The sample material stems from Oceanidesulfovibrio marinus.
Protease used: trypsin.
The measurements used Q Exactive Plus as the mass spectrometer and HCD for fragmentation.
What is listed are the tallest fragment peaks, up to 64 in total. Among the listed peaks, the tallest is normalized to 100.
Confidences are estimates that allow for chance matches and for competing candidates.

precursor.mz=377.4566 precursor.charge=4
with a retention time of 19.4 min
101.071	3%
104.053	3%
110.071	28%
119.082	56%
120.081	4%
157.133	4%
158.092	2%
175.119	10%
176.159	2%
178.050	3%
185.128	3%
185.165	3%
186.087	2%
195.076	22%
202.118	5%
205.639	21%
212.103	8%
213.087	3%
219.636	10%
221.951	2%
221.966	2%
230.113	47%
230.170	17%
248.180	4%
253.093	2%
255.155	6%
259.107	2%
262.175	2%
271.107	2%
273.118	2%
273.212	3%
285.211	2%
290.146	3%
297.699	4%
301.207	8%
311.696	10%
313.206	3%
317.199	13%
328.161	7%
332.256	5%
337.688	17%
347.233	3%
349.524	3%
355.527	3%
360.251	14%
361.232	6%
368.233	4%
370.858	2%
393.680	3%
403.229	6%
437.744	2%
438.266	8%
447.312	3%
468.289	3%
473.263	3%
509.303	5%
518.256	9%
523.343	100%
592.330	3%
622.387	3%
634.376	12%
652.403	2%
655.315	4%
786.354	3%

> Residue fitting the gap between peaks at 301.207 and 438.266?
The gap equals 137.059 and corresponds to histidine (H), which has a residue mass of 137.059.

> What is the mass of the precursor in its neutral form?
1505.797 Da, obtained as 4 × (m/z − 1.00728).

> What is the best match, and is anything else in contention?
1) [TMT6plex]-AHALVMHDLDR, 0.99

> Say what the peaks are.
{"immonium M": 104.05, "immonium H": 110.07, "y1-NH3+": 158.09, "y1+": 175.12, "y3++": 202.12, "b2++": 219.64, "tag ion": 230.17, "b3++": 255.16, "y2-NH3+": 273.12, "a1+": 273.21, "y2+": 290.15, "b1+": 301.21, "b4++": 311.70, "y5++": 328.16, "b5++": 361.23, "y6++": 393.68, "y3+": 403.23, "b2+": 438.27, "b3+": 509.30, "y4+": 518.26, "b4+": 622.39, "y5+": 655.32, "y6+": 786.35}

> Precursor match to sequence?
The error is -0.2 ppm, given a calculated m/z of 377.4567.

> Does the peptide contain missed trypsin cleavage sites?
None.

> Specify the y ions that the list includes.
y1, y2, y3, y4, y5 and y6.